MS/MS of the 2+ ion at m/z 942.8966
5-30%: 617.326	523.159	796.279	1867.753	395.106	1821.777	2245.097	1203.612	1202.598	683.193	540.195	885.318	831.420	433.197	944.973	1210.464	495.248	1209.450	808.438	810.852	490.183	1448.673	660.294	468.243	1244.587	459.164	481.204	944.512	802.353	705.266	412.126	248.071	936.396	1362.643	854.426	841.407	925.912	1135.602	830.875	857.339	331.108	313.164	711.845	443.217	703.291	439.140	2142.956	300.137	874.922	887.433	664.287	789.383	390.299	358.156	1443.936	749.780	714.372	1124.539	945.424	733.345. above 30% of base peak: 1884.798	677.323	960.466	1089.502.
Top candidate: C[Carbamidomethyl]SM[Oxidation]QC[Carbamidomethyl]LEEVDALEER (confidence 0.99)
PTMs: carbamidomethylation on C1, oxidation on M3 and carbamidomethylation on C5 | Formula: C73H121N21O31S3 | Monoisotopic mass: 1883.7700 Da | Error: +4.6 ppm | Matched intensity: 33% | Cleavages seen: 9 of 14 | Source protein: Thiopurine S-methyltransferase (Tpmt, O55060) | Protein positions: 207-221 | Order not fixed by the main ion series: C1-S2, V9-D10, A11-L12, E13-R15
Fragment ions: 433.197 (y3 +EER), 617.326 (y5 +AL), 831.420 (y7 +VD), 960.466 (y8 +E), 1089.502 (y9 +E), 1202.598 (y10 +L), 1362.643 (y11 +C[Carbamidomethyl]), 248.071 (b2 +C[Carbamidomethyl]S), 395.106 (b3 +M[Oxidation]), 523.159 (b4 +Q), 683.193 (b5 +C[Carbamidomethyl]), 796.279 (b6 +L), 810.852 (y13-NH3^2), 331.108 (b3-CH4SO), 459.164 (b4-CH4SO), 443.217 (internal-ALEE)

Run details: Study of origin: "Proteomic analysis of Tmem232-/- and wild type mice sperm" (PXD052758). The sample is from Mus musculus. Sample conditions: material: sperm from caudal epididymis; time: 8 weeks old; multiplexed genotypes: Tmem232 knockout and wild type. Digest: trypsin. Spectrometer: timsTOF Pro. Fragments with a clear isotope pattern were recalculated as singly charged ions.